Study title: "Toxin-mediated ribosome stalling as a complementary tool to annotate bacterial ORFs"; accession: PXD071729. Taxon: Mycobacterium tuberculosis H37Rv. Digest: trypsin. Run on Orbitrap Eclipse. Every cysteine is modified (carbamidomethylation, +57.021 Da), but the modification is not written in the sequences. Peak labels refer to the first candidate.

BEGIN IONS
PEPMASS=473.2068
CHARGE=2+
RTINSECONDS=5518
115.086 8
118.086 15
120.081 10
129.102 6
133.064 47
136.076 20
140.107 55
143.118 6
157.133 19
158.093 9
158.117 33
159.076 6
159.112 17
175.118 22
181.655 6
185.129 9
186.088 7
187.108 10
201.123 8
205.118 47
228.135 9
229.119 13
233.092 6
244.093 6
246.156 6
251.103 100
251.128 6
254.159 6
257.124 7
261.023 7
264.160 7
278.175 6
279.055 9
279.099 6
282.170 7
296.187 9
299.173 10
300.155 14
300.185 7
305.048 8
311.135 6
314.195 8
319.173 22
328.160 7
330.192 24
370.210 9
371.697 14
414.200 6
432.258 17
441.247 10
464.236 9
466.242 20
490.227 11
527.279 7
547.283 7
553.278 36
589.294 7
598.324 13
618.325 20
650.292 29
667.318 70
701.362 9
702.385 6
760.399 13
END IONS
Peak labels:
m/z 120.081: F immonium
m/z 136.076: Y immonium
m/z 158.093: y1-NH3
m/z 175.118: y1
m/z 251.103: a2
m/z 279.099: b2
m/z 319.173: y3
m/z 466.242: y4
m/z 553.278: y5
m/z 650.292: y6-NH3
m/z 667.318: y6
Candidate: DYNSFGSR (very high)
Mods: none
Precursor error: +0.3 ppm
Explained intensity: 35%
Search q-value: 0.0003
Measured neutral mass: 944.399 Da
Stretches of unproven order: D1-Y2, G6-S7